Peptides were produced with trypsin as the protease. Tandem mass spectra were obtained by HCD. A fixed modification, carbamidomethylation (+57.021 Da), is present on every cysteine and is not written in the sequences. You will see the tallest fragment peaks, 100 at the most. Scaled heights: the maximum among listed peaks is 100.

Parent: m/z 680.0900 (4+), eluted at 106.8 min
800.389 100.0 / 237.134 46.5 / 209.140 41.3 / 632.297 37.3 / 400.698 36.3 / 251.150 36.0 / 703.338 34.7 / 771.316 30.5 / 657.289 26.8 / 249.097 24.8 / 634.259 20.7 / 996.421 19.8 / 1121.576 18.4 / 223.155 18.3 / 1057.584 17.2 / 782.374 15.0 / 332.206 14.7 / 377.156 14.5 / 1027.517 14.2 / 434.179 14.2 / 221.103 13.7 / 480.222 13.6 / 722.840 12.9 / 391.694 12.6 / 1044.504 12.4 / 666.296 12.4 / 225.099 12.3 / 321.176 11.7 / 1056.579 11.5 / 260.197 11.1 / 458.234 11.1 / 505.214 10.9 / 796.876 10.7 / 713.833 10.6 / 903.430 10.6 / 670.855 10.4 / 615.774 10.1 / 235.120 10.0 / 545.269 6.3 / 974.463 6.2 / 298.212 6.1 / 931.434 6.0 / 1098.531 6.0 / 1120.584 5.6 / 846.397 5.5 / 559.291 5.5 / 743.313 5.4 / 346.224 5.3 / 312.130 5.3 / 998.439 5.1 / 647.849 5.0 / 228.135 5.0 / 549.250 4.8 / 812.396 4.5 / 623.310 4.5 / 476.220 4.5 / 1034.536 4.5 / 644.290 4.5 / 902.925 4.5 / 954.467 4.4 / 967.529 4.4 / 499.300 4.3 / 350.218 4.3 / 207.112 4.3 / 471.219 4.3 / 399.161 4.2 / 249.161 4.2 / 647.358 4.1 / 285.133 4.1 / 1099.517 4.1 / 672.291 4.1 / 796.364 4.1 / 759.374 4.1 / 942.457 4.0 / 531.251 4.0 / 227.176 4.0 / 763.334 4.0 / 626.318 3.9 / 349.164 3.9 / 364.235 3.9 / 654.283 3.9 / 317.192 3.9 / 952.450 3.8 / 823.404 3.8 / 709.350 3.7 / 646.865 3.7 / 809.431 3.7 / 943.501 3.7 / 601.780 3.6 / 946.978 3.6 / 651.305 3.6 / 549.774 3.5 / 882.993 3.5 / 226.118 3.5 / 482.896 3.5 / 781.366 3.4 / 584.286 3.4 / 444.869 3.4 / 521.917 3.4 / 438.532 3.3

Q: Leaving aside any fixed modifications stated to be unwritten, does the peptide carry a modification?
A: Yes, it has cyclisation to pyroglutamate on the N-terminus.

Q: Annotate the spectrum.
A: 321.176 y3, 458.234 y4, 545.269 y5, 632.297 y6, 703.338 y7, 235.120 y7+++, 800.389 y8, 400.698 y8++, 1027.517 y11, 249.097 b2, 377.156 b3, 434.179 b4, 505.214 b5, 634.259 b6, 771.316 b7, 996.421 b9, 615.774 b11++, 666.296 b12++, 722.840 b13++, 796.364 b14++, 531.251 b14+++, 902.925 b17++, 782.374 y8-H2O, 391.694 y8-H2O++, 1098.531 y21-NH3++, 657.289 b12-H2O++, 713.833 b13-H2O++, 221.103 a2, 349.164 a3, 225.099 int SH, 226.118 int PQ, 228.135 int GGL, 312.130 int SSH, 399.161 int SSHS, 480.222 int PASSH

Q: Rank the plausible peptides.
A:
* [Gln->pyro-Glu]-QHQGAEHPQPHTLFVGGLPASSHSSK | 90%